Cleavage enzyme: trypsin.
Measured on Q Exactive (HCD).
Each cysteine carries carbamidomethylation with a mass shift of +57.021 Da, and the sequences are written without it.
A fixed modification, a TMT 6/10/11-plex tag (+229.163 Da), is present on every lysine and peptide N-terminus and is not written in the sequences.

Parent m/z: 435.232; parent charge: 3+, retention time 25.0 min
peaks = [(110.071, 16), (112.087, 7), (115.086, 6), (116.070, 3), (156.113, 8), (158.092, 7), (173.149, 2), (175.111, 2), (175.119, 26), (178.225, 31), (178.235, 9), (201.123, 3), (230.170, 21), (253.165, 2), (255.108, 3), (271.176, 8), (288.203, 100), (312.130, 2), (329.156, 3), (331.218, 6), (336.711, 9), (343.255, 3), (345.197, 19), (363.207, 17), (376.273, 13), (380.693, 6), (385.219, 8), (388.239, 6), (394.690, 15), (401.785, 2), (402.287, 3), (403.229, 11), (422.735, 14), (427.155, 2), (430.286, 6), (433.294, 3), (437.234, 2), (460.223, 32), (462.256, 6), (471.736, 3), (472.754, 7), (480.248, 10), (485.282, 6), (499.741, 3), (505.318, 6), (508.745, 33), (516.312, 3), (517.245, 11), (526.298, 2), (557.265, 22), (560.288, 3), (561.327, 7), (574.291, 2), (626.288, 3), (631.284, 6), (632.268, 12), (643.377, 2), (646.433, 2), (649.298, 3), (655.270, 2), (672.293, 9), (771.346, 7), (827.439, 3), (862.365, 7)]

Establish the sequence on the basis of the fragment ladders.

The precursor appears at m/z 435.232 with charge 3+; its neutral mass is 1302.674 Da.

y ladder (C-terminus first), start = water + proton (19.018):
y1 175.119: +156.101 = R
y2 288.203: +113.084 = L/I
y3 403.229: +115.026 = D
y4 516.312: +113.083 = L/I
What remains between the final y ion and the whole peptide (MH+)? 787.37 = a gap, not read here

The b series is read from the N-terminus and starts from a proton (1.007):
b1 345.197: +344.190 = D with the terminal +229.16
b2 460.223: +115.026 = perhaps D
b3 517.245: +57.022 = G
b4 632.268: +115.023 = D

Given the precursor mass, the b ion at 632.268 and the y ion at 516.312 break bonds that are 156.11 apart: R

These singly charged ions give only part of the sequence: D[115.026]GDRLDLR. Leu and Ile weigh the same, so both are written L.

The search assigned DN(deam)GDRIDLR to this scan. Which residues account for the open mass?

The gap of 115.026 is N(deam), calculated 115.027.
Calculated mass 1302.673 Da; observed 1302.674 Da.

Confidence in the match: very high, 99%
Peak assignments:
ion	m/z
immonium R-NH3	112.087
y1-NH3	158.092
y1	175.119
cleaved tag	230.170
y2-NH3	271.176
y2	288.203
int(GDR)	329.156
y5²⁺	336.711
b1	345.197
y3-H2O	385.219
b5²⁺	394.690
y3	403.229
y7²⁺	422.735
b2	460.223
y8-NH3²⁺	471.736
y8²⁺	480.248
b7-H2O²⁺	499.741
b7²⁺	508.745
y4	516.312
b3	517.245
b4	632.268
b5-NH3	771.346
y7-NH3	827.439